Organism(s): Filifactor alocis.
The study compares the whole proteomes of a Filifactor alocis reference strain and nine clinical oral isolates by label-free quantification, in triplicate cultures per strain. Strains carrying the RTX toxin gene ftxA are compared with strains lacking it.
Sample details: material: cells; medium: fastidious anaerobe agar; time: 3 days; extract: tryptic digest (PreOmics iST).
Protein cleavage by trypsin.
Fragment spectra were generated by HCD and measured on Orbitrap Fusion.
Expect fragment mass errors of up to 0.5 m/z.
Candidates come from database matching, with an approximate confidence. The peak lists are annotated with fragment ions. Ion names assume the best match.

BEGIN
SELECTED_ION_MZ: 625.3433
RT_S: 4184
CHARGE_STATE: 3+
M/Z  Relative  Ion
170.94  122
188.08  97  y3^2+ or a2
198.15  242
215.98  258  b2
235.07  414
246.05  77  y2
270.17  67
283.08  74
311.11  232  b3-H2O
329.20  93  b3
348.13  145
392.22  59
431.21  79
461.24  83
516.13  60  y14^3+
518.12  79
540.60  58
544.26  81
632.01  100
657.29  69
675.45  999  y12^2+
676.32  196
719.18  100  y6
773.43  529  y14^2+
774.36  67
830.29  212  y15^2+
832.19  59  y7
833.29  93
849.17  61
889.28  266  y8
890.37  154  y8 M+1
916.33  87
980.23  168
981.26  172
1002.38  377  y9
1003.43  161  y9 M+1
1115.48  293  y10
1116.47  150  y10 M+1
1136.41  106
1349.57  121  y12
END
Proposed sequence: NTIPVPHIIGLSEQEAR
Estimated probability: 0.99
Modifications: none
Elemental formula: C82H136N24O26
Calculated mass: 1873.0058 Da
Explained intensity: 62%
Bond coverage: 9 of 16
Protein: non-specific serine/threonine protein kinase (HMPREF0389_00441, D6GS84)
Organism: Filifactor alocis
Precursor neutral mass: 1873.008 Da
Residues the ladder does not order: N1-T2, P4-V5, P6-H7, S12-E15, A16-R17